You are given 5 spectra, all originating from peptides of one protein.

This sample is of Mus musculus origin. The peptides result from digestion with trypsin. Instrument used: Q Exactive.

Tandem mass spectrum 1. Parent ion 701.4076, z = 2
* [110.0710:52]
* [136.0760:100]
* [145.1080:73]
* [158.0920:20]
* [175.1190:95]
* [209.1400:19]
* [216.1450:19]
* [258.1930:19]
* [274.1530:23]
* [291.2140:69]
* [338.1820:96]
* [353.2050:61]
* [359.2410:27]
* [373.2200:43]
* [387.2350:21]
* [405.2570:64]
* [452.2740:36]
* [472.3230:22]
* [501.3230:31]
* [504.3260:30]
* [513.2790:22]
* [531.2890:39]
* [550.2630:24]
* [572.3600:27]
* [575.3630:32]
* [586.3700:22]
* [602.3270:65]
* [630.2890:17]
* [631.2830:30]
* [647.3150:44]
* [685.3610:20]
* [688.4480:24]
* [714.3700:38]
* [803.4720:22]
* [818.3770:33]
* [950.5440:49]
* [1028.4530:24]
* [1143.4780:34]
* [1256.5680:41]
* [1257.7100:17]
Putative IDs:
- (+144.10)-AHVFDLAVNK(+144.10) | very high, 99%
Matched peaks:
- immonium H, 110.0710
- cleaved tag, 145.1080
- b1, 216.1450
- y1, 291.2140
- b2, 353.2050
- y2, 405.2570
- b3, 452.2740
- y3, 504.3260
- y4, 575.3630
- y5, 688.4480
- b5, 714.3700
- y6, 803.4720
- y7, 950.5440

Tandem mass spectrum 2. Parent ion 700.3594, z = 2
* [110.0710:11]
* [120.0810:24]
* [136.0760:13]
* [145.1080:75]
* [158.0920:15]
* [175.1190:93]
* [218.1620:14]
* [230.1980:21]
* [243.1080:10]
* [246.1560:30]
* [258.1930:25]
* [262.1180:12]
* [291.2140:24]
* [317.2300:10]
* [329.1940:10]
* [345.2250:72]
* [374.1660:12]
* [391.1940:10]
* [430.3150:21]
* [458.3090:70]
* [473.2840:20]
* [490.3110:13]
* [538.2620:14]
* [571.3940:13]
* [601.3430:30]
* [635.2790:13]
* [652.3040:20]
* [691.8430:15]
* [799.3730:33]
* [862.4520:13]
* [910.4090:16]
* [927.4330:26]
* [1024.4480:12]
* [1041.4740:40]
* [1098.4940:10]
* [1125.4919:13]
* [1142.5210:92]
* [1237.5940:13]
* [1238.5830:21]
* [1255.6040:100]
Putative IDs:
- (+144.10)-LTNQFNFSER | very high, 99%
Matched peaks:
- immonium F, 120.0810
- cleaved tag, 145.1080
- y1-NH3, 158.0920
- y1, 175.1190
- a1, 230.1980
- NQ internal, 243.1080
- b1, 258.1930
- FN internal, 262.1180
- y3-NH3, 374.1660
- y3, 391.1940
- b3, 473.2840
- y4, 538.2620
- b4, 601.3430
- y5-NH3, 635.2790
- y5, 652.3040
- precursor-NH3²⁺, 691.8430
- y6, 799.3730
- b6, 862.4520
- y7-NH3, 910.4090
- y7, 927.4330
- y8-NH3, 1024.4480
- y8, 1041.4740
- y9-NH3, 1125.4919
- y9, 1142.5210

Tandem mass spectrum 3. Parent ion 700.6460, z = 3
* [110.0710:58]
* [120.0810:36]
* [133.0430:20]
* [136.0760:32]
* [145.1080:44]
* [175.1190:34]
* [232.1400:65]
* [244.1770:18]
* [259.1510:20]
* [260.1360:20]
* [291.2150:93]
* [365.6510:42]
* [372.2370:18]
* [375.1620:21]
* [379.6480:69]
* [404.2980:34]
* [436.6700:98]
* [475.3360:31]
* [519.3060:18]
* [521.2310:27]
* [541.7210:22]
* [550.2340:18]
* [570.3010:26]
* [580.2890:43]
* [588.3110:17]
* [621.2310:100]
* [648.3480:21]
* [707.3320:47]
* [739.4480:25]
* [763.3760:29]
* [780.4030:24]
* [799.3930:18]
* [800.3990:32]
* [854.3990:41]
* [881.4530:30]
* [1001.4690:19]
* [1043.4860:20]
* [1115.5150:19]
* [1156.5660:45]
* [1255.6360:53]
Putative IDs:
- (+144.10)-DDMDHNLNFFSVSSDGR | very high, 99%
Matched peaks:
- immonium H, 110.0710
- immonium F, 120.0810
- cleaved tag, 145.1080
- y1, 175.1190
- y2, 232.1400
- b1, 260.1360
- b2, 375.1620
- b5²⁺, 379.6480
- b6²⁺, 436.6700
- y5, 521.2310
- b8-NH3²⁺, 541.7210
- b8²⁺, 550.2340
- b4, 621.2310
- y7, 707.3320
- y8, 854.3990
- y9, 1001.4690
- y10, 1115.5150

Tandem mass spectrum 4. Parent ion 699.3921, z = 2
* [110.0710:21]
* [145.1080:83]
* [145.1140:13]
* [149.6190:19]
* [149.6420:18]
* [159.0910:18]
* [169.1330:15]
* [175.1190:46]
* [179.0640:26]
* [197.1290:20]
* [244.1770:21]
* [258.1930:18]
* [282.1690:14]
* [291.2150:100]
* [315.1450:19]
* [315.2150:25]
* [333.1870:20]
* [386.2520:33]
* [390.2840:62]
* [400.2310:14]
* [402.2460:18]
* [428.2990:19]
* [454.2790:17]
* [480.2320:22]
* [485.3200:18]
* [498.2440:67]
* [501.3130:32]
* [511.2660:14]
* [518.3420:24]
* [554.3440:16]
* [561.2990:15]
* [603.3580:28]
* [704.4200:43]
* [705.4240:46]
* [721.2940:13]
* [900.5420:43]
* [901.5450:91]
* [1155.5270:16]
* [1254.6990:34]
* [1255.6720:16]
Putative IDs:
- (+144.10)-HTDPVWQVK(+144.10) | very high, 99%
Matched peaks:
- immonium H, 110.0710
- cleaved tag, 145.1080
- immonium W, 159.0910
- b1, 282.1690
- y1, 291.2150
- y2, 390.2840
- y5²⁺, 402.2460
- b3-H2O, 480.2320
- b3, 498.2440
- y3-NH3, 501.3130
- PVWQ internal, 511.2660
- y3, 518.3420
- y4, 704.4200
- y6, 900.5420

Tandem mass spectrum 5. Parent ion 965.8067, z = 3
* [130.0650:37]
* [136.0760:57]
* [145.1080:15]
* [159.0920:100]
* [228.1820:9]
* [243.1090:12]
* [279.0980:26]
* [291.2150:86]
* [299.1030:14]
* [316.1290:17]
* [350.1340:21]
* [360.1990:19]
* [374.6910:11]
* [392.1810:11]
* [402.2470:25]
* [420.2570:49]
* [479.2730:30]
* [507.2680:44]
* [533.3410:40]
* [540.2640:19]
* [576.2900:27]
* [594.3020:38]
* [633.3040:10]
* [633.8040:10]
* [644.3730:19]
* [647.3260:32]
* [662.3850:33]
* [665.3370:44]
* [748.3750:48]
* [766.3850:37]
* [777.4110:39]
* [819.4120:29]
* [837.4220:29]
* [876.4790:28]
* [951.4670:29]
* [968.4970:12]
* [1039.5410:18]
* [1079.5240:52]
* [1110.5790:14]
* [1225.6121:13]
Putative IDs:
- (+144.10)-TNFSATANQWEIYDAYVDELEK(+144.10) | very high, 99%
Matched peaks:
- immonium Y, 136.0760
- cleaved tag, 145.1080
- immonium W, 159.0920
- NQ internal, 243.1090
- YD internal, 279.0980
- y1, 291.2150
- WE internal, 316.1290
- YDA internal, 350.1340
- b2, 360.1990
- IYD internal, 392.1810
- y2-H2O, 402.2470
- y2, 420.2570
- a3, 479.2730
- b3, 507.2680
- y3, 533.3410
- b4-H2O, 576.2900
- b4, 594.3020
- y4-H2O, 644.3730
- b5-H2O, 647.3260
- y4, 662.3850
- b5, 665.3370
- b6-H2O, 748.3750
- b6, 766.3850
- y5, 777.4110
- b7-H2O, 819.4120
- b7, 837.4220
- y6, 876.4790
- b8, 951.4670
- y7, 1039.5410
- b9, 1079.5240
- y8, 1110.5790
- y9, 1225.6121

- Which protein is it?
  Dynein axonemal intermediate chain 1 (Dnai1, Q8C0M8).

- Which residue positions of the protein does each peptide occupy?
  LTNQFNFSER (189-198), TNFSATANQWEIYDAYVDELEK (220-241), HTDPVWQVK (432-440), DDMDHNLNFFSVSSDGR (444-460), AHVFDLAVNK (608-617).

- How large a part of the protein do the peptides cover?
  10% coverage, from 68 of 701 residues.